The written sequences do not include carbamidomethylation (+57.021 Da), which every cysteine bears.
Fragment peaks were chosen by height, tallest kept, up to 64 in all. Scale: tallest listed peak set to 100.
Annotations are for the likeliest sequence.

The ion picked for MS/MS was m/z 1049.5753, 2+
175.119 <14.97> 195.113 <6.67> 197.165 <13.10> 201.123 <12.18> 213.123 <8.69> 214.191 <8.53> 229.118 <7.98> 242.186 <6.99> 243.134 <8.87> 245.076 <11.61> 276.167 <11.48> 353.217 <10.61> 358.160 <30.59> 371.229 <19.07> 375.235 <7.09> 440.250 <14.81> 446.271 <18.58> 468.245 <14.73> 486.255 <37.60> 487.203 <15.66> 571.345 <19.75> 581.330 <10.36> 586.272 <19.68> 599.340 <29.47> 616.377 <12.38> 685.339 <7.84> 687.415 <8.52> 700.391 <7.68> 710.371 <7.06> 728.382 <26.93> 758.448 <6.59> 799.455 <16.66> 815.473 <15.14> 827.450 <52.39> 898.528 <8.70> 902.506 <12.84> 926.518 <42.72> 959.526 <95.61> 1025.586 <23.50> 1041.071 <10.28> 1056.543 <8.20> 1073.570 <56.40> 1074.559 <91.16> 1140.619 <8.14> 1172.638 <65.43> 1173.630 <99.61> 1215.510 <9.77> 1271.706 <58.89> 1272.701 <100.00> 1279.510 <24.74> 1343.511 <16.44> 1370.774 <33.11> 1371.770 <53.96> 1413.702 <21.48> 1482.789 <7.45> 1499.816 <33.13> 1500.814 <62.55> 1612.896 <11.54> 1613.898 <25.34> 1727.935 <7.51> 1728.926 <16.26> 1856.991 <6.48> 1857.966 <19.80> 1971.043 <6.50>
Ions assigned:
- 175.119: y1
- 201.123: internal-VT
- 214.191: a2
- 229.118: internal-DI
- 242.186: b2
- 243.134: internal-IE
- 245.076: internal-ED
- 276.167: y2
- 353.217: b3-H2O
- 358.160: internal-IED
- 371.229: b3
- 375.235: y3
- 446.271: y4
- 468.245: b4-H2O
- 486.255: b4
- 487.203: internal-EDIE
- 571.345: a5
- 581.330: b5-H2O
- 599.340: b5
- 616.377: y6
- 687.415: y7
- 700.391: a6
- 710.371: b6-H2O
- 728.382: b6
- 758.448: y8
- 799.455: a7
- 815.473: y9
- 827.450: b7
- 898.528: a8
- 902.506: y10
- 926.518: b8
- 959.526: y11
- 1025.586: b9
- 1041.071: parent-NH3^2+
- 1056.543: y12-NH3
- 1073.570: y12
- 1172.638: y13
- 1271.706: y14
- 1370.774: y15
- 1371.770: y15 M+1
- 1482.789: b15
- 1499.816: y16
- 1612.896: y17
- 1727.935: y18
Sequence: KIEDIEVVVNGSGAAGIAVTR
Confidence: 99%
Next best: none close
Elemental formula: C90H156N26O31
Precursor error: -3.3 ppm
Intensity explained: 63%
Cleavages seen: 18 of 20
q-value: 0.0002
Source protein: Malic protein NAD-binding protein (Cthe_0344, A3DCA3)
Neutral mass: 2097.136 Da
Residues the ladder does not order: K1-I2, G16-I17

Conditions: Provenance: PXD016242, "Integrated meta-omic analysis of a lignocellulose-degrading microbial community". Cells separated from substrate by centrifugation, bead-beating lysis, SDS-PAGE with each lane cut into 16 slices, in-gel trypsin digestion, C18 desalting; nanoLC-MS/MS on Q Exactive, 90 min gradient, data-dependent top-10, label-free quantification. Conditions of this sample: organism: SEM1b microbial consortium (Ruminiclostridium thermocellum, Coprothermobacter proteolyticus, Methanothermobacter thermautotrophicus and others); material: cells from culture; medium: spruce cellulose medium; time: 13 h. enzyme=trypsin. For these measurements the instrument was Q Exactive and fragmentation was done by HCD.